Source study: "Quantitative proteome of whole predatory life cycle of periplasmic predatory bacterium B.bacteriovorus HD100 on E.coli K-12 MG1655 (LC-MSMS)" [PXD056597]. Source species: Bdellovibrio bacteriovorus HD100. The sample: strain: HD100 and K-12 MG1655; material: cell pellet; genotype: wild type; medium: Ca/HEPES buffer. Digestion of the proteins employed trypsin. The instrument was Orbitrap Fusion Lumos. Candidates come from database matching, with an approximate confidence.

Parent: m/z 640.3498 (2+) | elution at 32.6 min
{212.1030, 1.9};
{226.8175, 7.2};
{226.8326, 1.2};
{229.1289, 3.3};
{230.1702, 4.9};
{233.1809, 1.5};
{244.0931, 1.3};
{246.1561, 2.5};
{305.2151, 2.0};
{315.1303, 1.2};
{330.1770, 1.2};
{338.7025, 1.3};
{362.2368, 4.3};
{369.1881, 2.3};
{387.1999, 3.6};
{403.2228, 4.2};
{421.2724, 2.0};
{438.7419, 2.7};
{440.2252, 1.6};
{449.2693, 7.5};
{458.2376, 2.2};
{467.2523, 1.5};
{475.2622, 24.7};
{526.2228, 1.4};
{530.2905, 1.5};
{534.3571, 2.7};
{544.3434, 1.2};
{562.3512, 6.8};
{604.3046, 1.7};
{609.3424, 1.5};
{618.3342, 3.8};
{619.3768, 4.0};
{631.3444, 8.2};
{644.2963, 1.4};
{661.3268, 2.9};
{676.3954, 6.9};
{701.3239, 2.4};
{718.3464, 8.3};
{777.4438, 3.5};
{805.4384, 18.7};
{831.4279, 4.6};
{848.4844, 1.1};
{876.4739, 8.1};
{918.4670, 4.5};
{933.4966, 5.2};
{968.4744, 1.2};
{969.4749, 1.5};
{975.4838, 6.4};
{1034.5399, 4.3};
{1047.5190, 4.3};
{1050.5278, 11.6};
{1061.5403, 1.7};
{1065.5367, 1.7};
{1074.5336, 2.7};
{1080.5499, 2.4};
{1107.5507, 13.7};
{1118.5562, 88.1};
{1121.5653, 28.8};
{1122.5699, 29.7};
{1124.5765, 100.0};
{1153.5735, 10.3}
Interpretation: (tmtpro)-GSIGGEAGTAR
Assignment confidence: 99%
Modifications: a TMTpro tag on the N-terminus; Elemental formula: C46[13C]7H91N15[15N]2O19; Calculated monoisotopic mass: 1278.6853 Da; Mass error: -0.2 ppm; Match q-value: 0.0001; Source protein: UDP-N-acetylmuramoyl-tripeptide--D-alanyl-D-alanine ligase (murF, Q6MIF5)
Fragment matches:
* 229.1289 = y2-17
* 244.0931 = int. GGE
* 246.1561 = y2
* 305.2151 = intact tag
* 315.1303 = int. GGEA
* 330.1770 = y3-17
* 362.2368 = b1
* 387.1999 = y4-17
* 421.2724 = a2
* 449.2693 = b2
* 458.2376 = y5-17
* 475.2622 = y5
* 534.3571 = a3
* 544.3434 = b3-18
* 562.3512 = b3
* 604.3046 = y6
* 619.3768 = b4
* 631.3444 = precursor-18^2+
* 644.2963 = y7-17
* 661.3268 = y7
* 676.3954 = b5
* 701.3239 = y8-17
* 718.3464 = y8
* 777.4438 = a6
* 805.4384 = b6
* 831.4279 = y9
* 848.4844 = a7
* 876.4739 = b7
* 918.4670 = y10
* 933.4966 = b8
* 1034.5399 = b9